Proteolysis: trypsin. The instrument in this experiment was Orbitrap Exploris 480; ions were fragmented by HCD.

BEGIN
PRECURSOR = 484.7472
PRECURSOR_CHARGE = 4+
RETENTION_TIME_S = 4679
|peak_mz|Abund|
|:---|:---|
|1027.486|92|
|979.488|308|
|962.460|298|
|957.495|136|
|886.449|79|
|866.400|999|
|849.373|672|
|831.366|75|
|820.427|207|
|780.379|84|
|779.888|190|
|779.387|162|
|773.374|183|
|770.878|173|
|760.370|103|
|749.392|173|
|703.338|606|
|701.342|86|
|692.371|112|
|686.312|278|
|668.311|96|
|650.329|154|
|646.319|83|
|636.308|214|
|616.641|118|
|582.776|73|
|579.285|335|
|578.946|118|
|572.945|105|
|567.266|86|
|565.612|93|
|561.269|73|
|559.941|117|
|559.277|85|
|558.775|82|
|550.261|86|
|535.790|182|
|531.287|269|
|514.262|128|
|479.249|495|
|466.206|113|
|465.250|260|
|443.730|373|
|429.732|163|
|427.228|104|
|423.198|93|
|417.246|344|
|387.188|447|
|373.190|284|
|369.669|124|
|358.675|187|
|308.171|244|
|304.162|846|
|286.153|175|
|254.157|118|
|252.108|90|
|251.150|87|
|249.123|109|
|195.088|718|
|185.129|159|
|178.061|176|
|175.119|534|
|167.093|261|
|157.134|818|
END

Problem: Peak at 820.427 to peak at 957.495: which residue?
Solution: The interval measures 137.068 and matches histidine (H), residue mass 137.059.

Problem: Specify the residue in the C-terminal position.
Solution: Arginine, symbol R.

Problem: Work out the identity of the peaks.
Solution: y1 (175.119) | y2 (304.162) | y3 (417.246) | y4 (531.287) | y5 (646.319) | y6 (703.338) | y7 (866.400) | y8 (979.488) | y9²⁺ (558.775) | y12²⁺ (701.342) | y14²⁺ (779.387) | y15³⁺ (565.612) | b2 (185.129) | b7 (650.329) | b9 (820.427) | b10 (957.495) | b10²⁺ (479.249) | b11²⁺ (535.790) | b15²⁺ (760.370) | y2-H2O (286.153) | y4-NH3 (514.262) | y6-NH3 (686.312) | y7-NH3 (849.373) | y8-NH3 (962.460) | y9-NH3²⁺ (550.261) | y14-NH3²⁺ (770.878) | a2 (157.134) | int GH-CO (167.093) | int GH (195.088) | int HI (251.150) | int GHG (252.108) | int LGH (308.171) | int DLGH (423.198) | y9²⁺ iso1 (559.277) | y14²⁺ iso1 (779.888)

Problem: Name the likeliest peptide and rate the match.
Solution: ALGHGVDLGHIYGDNLER
Conf.: very strong

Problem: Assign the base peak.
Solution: What appears at m/z 866.400 is y7, namely the last 7 residues (YGDNLER), charge 1+.

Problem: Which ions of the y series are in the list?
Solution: y1, y2, y3, y4, y5, y6, y7, y8, y9, y12, y14 and y15.